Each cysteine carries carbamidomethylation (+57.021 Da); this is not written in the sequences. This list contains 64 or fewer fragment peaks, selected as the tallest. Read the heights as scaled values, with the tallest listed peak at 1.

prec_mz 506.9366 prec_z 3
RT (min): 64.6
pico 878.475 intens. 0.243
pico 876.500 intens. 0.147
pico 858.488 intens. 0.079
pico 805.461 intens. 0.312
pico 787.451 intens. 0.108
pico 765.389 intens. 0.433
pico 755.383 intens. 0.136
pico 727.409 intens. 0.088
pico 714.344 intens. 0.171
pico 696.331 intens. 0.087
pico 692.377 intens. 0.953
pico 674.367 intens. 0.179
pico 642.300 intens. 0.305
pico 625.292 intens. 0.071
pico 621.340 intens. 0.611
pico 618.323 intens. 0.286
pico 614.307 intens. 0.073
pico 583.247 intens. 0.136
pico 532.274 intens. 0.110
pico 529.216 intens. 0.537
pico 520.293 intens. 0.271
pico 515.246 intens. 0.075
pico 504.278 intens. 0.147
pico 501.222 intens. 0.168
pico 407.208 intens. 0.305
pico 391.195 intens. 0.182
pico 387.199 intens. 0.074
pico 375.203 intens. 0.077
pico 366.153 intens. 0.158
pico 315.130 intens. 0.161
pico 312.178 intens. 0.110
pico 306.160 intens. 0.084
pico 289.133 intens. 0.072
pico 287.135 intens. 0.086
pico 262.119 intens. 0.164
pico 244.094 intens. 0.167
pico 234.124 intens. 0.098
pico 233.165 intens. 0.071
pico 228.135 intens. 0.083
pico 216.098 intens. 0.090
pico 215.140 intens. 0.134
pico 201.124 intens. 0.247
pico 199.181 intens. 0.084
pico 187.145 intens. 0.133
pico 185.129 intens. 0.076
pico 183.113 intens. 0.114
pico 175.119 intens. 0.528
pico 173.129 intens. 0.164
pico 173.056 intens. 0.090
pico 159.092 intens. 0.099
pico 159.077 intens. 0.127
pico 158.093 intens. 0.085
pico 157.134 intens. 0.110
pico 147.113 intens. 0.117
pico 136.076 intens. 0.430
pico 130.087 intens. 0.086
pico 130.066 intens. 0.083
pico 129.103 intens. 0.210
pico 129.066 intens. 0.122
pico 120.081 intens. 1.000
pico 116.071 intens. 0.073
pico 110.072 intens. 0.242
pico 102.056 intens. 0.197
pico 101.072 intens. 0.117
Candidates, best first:
* ISAGADQALATLTMR | secure
PTMs: none; Elemental formula: C63H111N19O22S; Monoisotopic mass: 1517.7872 Da; Error: +0.5 ppm; Intensity explained: 43%; Bond coverage: 10 of 14; Observed mass: 1517.788 Da; Order not fixed by the main ion series: I1-S2, A3-D6
Marked peaks: y6+ = 692.377, y5+ = 621.340, y1+ = 175.119, y7+ = 805.461, y3+ = 407.208, y4+ = 520.293, b2+ = 201.124, y6-H2O+ = 674.367, b8+ = 714.344, internal-GAD = 244.094, a2+ = 173.129, internal-ADQ = 315.130, y8+ = 876.500, Q immonium = 101.072, b2-H2O+ = 183.113, y7-H2O+ = 787.451, internal-SAG = 216.098, b8-H2O+ = 696.331, internal-SAGA = 287.135, y1-NH3+ = 158.093, y2+ = 306.160, y8-H2O+ = 858.488, b6+ = 515.246, y2-NH3+ = 289.133, b7-H2O+ = 625.292
Probably mixed in: HGGNYLLFNLSER (3+, m/z 507.26): b4+ = 366.153, y3+ = 391.195, y4+ = 504.278, b5+ = 529.216, y5+ = 618.323, b6+ = 642.300, b7+ = 755.383, y6+ = 765.389, y7+ = 878.475

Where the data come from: Derived from Homo sapiens. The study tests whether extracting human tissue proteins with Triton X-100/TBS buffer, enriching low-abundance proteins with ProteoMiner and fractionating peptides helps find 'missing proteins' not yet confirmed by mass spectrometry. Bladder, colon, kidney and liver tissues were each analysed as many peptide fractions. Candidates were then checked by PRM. Sample details: material: kidney tissue; method: LC-MS/MS, Q Exactive HF. enzyme=trypsin. Peptides were fragmented with HCD.